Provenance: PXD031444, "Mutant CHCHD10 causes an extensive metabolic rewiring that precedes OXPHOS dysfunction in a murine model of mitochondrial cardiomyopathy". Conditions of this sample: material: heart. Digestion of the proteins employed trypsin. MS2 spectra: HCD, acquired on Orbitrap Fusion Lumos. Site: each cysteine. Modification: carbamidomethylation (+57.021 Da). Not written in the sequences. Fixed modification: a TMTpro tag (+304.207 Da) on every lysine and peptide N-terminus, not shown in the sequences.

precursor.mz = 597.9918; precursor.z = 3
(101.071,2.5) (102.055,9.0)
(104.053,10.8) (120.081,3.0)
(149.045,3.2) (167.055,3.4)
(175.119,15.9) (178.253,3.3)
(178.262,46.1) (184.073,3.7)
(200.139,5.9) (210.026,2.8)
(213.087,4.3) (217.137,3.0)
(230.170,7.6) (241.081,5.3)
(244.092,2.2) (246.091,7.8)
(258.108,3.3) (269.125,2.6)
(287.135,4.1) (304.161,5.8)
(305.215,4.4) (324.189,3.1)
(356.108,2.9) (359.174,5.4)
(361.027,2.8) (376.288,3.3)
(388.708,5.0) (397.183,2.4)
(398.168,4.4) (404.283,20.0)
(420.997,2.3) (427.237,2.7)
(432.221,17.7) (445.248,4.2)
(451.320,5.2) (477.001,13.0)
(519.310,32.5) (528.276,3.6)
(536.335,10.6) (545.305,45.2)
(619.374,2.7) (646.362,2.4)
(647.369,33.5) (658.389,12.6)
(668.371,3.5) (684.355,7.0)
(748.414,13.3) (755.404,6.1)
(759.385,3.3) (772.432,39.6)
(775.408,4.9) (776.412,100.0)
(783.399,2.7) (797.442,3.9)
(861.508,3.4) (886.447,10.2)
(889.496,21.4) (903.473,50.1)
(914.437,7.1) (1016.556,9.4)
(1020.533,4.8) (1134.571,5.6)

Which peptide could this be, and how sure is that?
VDQEIMNIIQER
Reliability: 99%

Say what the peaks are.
[(101.071, "imm. Q"), (102.055, "imm. E"), (104.053, "imm. M"), (175.119, "y1"), (244.092, "internal DQ"), (246.091, "internal MN"), (258.108, "internal QE"), (287.135, "y2-NH3"), (304.161, "y2"), (305.215, "whole tag"), (359.174, "internal IMN"), (376.288, "a1"), (404.283, "b1"), (432.221, "y3"), (519.310, "b2"), (528.276, "y4-NH3"), (545.305, "y4"), (619.374, "a3"), (647.369, "b3"), (658.389, "y5"), (748.414, "a4"), (755.404, "y6-NH3"), (759.385, "b4-NH3"), (772.432, "y6"), (776.412, "b4"), (886.447, "y7-NH3"), (889.496, "b5"), (903.473, "y7"), (1016.556, "y8"), (1020.533, "b6"), (1134.571, "b7")]

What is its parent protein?
NADH dehydrogenase [ubiquinone] 1 beta subcomplex subunit 10 (Ndufb10, Q9DCS9), residues 98 to 109.

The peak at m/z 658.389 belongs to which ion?
Ion: y5. m/z: 658.389. Corresponds to the last 5 residues (IIQER), charge 1+.

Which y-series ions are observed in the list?
y1, y2, y3, y4, y5, y6, y7 and y8.